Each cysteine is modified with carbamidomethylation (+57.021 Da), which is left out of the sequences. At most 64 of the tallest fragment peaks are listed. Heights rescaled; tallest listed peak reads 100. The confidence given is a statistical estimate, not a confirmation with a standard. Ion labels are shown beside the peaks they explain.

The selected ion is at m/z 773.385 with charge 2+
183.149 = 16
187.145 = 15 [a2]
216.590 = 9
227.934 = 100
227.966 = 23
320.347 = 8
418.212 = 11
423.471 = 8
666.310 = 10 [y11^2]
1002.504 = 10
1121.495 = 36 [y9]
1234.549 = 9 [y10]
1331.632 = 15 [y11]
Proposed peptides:
1) TIPIDGDFFTYTR (fairly confident)
Explained intensity: 31% | Bond coverage: 3 of 12 | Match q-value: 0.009 | Measured neutral mass: 1544.755 Da

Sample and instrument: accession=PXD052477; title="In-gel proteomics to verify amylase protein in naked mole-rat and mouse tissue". The study's record names Mus musculus and Heterocephalus glaber. Sample details: extract: in-gel tryptic digest. The protease used was trypsin. Instrument = Orbitrap Exploris 480; fragmentation = HCD.